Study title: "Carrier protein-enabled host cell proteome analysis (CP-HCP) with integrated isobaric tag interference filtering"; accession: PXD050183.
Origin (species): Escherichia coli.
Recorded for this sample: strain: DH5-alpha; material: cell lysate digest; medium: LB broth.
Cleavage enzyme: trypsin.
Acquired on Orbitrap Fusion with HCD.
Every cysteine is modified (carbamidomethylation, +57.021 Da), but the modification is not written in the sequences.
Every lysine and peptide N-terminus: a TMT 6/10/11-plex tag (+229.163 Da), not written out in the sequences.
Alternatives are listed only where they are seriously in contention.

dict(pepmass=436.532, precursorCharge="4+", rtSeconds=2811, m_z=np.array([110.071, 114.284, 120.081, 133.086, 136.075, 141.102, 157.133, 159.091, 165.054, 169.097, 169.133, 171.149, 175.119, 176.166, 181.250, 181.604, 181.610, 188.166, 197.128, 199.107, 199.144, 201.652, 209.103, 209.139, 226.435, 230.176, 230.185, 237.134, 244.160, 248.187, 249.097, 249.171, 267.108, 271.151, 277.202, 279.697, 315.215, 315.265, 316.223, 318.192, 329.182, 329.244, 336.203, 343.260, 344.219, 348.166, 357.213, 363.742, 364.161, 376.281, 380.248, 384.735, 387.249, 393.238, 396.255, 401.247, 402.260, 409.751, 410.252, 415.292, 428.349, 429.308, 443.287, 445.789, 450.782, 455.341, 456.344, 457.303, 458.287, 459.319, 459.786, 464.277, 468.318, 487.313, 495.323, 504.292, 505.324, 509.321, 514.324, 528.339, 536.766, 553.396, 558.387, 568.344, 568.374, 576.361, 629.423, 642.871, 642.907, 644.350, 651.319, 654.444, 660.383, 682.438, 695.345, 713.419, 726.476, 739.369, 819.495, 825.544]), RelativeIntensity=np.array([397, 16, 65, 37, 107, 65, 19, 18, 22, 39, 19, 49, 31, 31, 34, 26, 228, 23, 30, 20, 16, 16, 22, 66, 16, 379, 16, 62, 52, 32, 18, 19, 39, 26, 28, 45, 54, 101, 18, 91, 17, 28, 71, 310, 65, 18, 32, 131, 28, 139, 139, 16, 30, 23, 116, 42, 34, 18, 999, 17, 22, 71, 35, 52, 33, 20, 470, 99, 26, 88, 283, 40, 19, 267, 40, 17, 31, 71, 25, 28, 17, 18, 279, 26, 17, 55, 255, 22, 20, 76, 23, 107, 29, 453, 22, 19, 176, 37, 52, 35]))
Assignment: ILPEHVVPAVT[-18.0106]K
Match confidence: probable
Mods: dehydration on T11; Theoretical neutral mass: 1742.0860 Da; Explained intensity: 61%; Bonds covered: 11 of 11; From protein: Oligopeptidase A (prlC, P27298); Neutral mass: 1742.099 Da
Ion assignments: 376.281 -> y1 | 459.319 -> y2 | 558.387 -> y3 | 279.697 -> y3^2 | 629.423 -> y4 | 315.215 -> y4^2 | 726.476 -> y5 | 363.742 -> y5^2 | 825.544 -> y6 | 343.260 -> b1 | 456.344 -> b2 | 553.396 -> b3 | 682.438 -> b4 | 819.495 -> b5 | 410.252 -> b5^2 | 459.786 -> b6^2 | 509.321 -> b7^2 | 642.907 -> b10^2 | 401.247 -> b5-H2O^2 | 450.782 -> b6-H2O^2 | 315.265 -> a1 | 428.349 -> a2 | 654.444 -> a4 | 141.102 -> internal-PA-CO | 169.097 -> internal-PA | 169.133 -> internal-VP-CO | 171.149 -> internal-VV-CO | 197.128 -> internal-VP | 199.144 -> internal-VV | 209.139 -> internal-HV-CO | 237.134 -> internal-HV | 110.071 -> H immonium